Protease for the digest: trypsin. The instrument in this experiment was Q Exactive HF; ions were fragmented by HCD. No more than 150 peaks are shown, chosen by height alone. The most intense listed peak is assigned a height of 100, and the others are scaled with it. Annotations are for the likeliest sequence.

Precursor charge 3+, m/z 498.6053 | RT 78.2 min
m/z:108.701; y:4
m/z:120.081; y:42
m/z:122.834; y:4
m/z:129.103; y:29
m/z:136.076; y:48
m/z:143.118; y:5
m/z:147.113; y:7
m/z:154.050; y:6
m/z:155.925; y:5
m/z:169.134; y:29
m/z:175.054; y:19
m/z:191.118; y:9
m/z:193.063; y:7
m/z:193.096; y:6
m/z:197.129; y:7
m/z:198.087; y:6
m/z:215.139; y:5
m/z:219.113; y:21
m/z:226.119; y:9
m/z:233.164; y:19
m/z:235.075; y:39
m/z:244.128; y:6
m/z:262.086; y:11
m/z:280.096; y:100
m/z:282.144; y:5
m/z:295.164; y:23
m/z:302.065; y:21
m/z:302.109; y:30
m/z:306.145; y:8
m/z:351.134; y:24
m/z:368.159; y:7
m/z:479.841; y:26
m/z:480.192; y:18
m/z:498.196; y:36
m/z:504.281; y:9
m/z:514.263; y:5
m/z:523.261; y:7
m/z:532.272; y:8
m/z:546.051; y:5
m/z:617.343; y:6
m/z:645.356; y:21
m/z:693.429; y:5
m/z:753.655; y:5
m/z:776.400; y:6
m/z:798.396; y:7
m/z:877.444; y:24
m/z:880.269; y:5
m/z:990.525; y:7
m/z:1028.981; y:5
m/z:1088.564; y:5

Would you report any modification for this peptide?
Modifications to report: none.

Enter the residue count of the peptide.
Residue count: 12.

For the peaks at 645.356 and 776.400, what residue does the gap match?
Observed difference: 131.044. Matching residue: methionine (M). Residue mass: 131.040.

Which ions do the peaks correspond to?
m/z 147.113: y1 +K
m/z 532.272: y4 +EQQ
m/z 645.356: y5 +L
m/z 776.400: y6 +M
m/z 877.444: y7 +T
m/z 990.525: y8 +L
m/z 504.281: b4
m/z 129.103: y1-H2O
m/z 514.263: y4-H2O
m/z 244.128: b4-NH3++
m/z 233.164: a2
m/z 120.081: F immonium

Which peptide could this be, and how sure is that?
LFDKLTMLEQQK
Confidence: very high